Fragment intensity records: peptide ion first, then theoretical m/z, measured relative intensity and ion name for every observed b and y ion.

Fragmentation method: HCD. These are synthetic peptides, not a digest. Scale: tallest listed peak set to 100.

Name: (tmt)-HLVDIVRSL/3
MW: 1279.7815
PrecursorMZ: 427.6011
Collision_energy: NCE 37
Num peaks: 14
110.071 1 Imm-H
184.118 8 b1++
219.134 2 y2
240.660 3 b2++
347.708 6 b4++
367.229 100 b1
375.235 5 y3
474.303 20 y4
480.313 30 b2
579.382 1 b3
587.388 16 y5
694.409 5 b4
702.414 28 y6
801.483 5 y7

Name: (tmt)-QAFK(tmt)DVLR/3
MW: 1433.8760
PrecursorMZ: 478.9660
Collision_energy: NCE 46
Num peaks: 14
120.081 27 Imm-F
175.119 100 y1
288.203 12 y2
358.229 55 b1
387.271 74 y3
429.266 51 b2
467.300 16 b4++
502.298 14 y4
503.816 2 y6++
524.813 91 b5++
539.335 4 y7++
574.347 1 b6++
576.334 22 b3
1077.662 3 y7

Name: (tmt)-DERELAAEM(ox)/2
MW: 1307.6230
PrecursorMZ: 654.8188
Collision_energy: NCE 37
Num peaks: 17
166.053 24 y1
295.096 4 y2
345.197 43 b1
366.133 2 y3
380.195 20 b4++
436.737 20 b5++
472.256 42 b6++
474.240 13 b2
507.775 50 b7++
572.296 100 b8++
630.341 4 b3
759.383 5 b4
872.468 7 b5
943.505 11 b6
964.440 10 y8
1014.542 14 b7
1143.584 7 b8

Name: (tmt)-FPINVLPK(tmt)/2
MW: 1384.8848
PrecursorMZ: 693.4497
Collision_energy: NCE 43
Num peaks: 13
376.276 16 y1
377.239 49 b1
473.328 100 y2
474.291 6 b2
586.413 15 y3
587.375 7 b3
685.481 4 y4
701.418 21 b4
799.524 5 y5
800.487 12 b5
912.608 1 y6
913.571 7 b6
1009.661 5 y7

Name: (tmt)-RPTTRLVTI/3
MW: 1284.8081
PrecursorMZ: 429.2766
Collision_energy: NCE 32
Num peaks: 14
132.102 100 y1
193.639 81 b1++
233.150 91 y2
351.729 3 y6++
386.271 16 b1
421.264 25 b5++
450.779 9 y8++
477.806 12 b6++
527.340 12 b7++
577.864 12 b8++
601.403 6 y5
702.451 9 y6
803.499 3 y7
900.551 28 y8

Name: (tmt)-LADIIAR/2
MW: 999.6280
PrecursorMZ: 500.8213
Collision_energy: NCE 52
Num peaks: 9
175.119 45 y1
246.156 7 y2
343.254 14 b1
359.240 3 y3
414.291 13 b2
472.324 17 y4
529.318 100 b3
642.402 5 b4
658.388 2 y6

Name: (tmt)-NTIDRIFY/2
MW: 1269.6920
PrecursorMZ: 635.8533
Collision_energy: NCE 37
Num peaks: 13
182.081 24 y1
329.150 33 y2
344.213 22 b1
415.240 100 b5++
445.261 32 b2
471.782 19 b6++
545.316 24 b7++
558.345 40 b3
598.335 67 y4
673.372 69 b4
713.362 6 y5
826.446 8 y6
927.493 17 y7

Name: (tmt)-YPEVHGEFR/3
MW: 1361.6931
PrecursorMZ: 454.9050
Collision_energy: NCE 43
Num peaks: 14
175.119 26 y1
322.187 51 y2
323.159 25 y5++
393.234 100 b1
428.232 2 b5++
451.230 3 y3
490.286 6 b2
508.251 43 y4
619.329 38 b3
645.310 12 y5
718.397 5 b4
744.379 2 y6
873.421 1 y7
970.474 1 y8

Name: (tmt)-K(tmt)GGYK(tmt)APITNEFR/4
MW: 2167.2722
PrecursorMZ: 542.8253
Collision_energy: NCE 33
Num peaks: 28
175.119 25 y1
294.218 8 b1++
322.187 71 y2
322.728 1 b2++
351.239 2 b3++
407.936 5 b5+++
431.615 22 b6+++
438.732 2 y7++
451.230 1 y3
463.966 3 b7+++
501.660 22 b8+++
535.343 14 b9+++
565.273 3 y4
573.357 28 b10+++
611.400 5 b5++
616.371 100 b11+++
646.918 6 b6++
652.880 2 y9++
665.394 9 b12+++
666.321 5 y5
751.987 2 b8++
762.922 2 y11++
791.433 4 y12++
802.511 2 b9++
859.532 2 b10++
876.457 11 y7
924.053 2 b11++
947.495 2 y8

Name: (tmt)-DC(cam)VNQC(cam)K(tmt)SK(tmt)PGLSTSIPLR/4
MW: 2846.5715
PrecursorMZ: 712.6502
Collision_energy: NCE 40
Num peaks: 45
175.119 91 y1
288.203 3 y2
345.197 33 b1
385.256 36 y3
498.340 6 y4
505.228 27 b2
585.372 11 y5
603.330 24 b9+++
604.296 18 b3
614.724 2 y13+++
635.681 2 b10+++
654.688 8 b11+++
668.068 3 y14+++
682.347 12 b7++
686.420 14 y6
692.383 10 b12+++
699.438 9 y11++
710.754 2 y15+++
718.339 18 b4
721.394 15 b13+++
725.863 10 b8++
742.954 7 y12++
748.768 3 y16+++
755.076 14 b14+++
773.452 26 y7
781.791 2 y17+++
784.087 31 b15+++
821.782 8 b16+++
835.134 6 y18+++
846.398 12 b5
886.536 8 y8
891.827 13 b18+++
904.492 7 b9++
921.582 3 y13++
943.557 12 y9
981.529 5 b11++
1001.598 5 y14++
1006.428 5 b6
1040.610 100 y10
1122.649 5 y16++
1175.627 7 b15++
1232.169 7 b16++
1397.868 4 y11
1450.718 3 b8
1484.900 4 y12

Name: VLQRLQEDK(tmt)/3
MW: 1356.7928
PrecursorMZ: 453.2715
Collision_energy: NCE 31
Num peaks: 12
213.160 5 b2
376.276 15 y1
431.248 6 y5++
491.303 8 y2
497.319 1 b4
509.298 76 y6++
573.327 100 y7++
620.345 8 y3
629.869 56 y8++
738.462 1 b6
748.404 2 y4
861.488 3 y5

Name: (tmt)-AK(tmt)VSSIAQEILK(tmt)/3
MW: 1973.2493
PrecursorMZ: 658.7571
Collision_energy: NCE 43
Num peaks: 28
245.184 1 y2++
301.207 9 b1
329.736 11 b2++
376.276 78 y1
379.270 9 b3++
422.786 38 b4++
466.302 100 b5++
489.360 71 y2
522.845 49 b6++
558.363 49 b7++
602.444 35 y3
622.392 49 b8++
658.465 10 b2
686.914 45 b9++
731.486 24 y4
743.456 4 b10++
757.534 5 b3
844.566 6 b4
859.545 15 y5
930.582 17 y6
931.598 20 b5
1043.666 3 y7
1044.682 9 b6
1115.719 8 b7
1130.698 1 y8
1217.730 3 y9
1243.777 2 b8
1372.820 2 b9

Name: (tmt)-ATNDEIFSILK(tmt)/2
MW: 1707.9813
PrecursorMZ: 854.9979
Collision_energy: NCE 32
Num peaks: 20
301.207 33 b1
376.276 100 y1
402.255 18 b2
489.360 61 y2
516.298 14 b3
602.444 22 y3
631.325 81 b4
689.476 37 y4
760.367 52 b5
836.544 52 y5
873.452 49 b6
949.628 24 y6
1020.520 30 b7
1078.671 51 y7
1107.552 33 b8
1193.698 11 y8
1220.636 25 b9
1307.741 14 y9
1333.720 36 b10
1408.788 21 y10

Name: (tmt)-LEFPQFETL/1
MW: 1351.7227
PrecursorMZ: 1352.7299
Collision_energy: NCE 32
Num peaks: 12
233.150 3 y2
343.254 22 b1
472.297 100 b2
509.261 1 y4
619.365 84 b3
716.418 8 b4
734.372 16 y6
844.477 26 b5
881.440 5 y7
991.545 13 b6
1120.588 18 b7
1221.635 6 b8